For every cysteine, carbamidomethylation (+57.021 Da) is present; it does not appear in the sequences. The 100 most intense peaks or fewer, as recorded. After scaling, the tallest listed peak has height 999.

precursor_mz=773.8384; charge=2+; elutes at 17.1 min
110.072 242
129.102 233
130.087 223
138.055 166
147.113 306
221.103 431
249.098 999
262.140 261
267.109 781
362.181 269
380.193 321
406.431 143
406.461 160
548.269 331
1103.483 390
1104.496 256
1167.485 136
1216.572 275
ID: EHIM[+15.9949]EDLDTNADK (0.90)
PTMs: oxidation on M4; Molecular formula: C62H99N17O27S; Monoisotopic mass: 1545.6617 Da; Mass error: +0.4 ppm; Share of listed intensity explained: 85%; Bond coverage: 5 of 12; Neutral mass: 1545.662 Da; Peptide ends: one end was not made by the enzyme; Order not shown by the fragments: E1-H2, M4-D8, T9-A11
Identified fragments: 249.098 b2-H2O; 267.109 b2; 1103.483 y10-CH4SO; 548.269 y5; 380.193 b3; 147.113 y1; 1216.572 y11-CH4SO; 362.181 b3-H2O; 262.140 y2; 1104.496 y10-CH4SO isotope; 110.072 imm. H; 129.102 y1-H2O; 130.087 y1-NH3; 1167.485 y10

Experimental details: Sample from Homo sapiens. Neutrophils in RPMI with 2% AB serum stimulated 4 h; NETs released by micrococcal nuclease, captured on Strataclean beads, on-bead trypsin digestion; nanoLC C18 1 h gradient, Q Exactive HF positive DDA top-10 HCD, label-free quantification. The sample: material: neutrophil extracellular trap proteins (nuclease-released); treatment: PMA (phorbol 12-myristate 13-acetate); dose: 50 nM; time: 4 h stimulation; medium: RPMI 1640 with 2% human AB serum. Protease used: trypsin.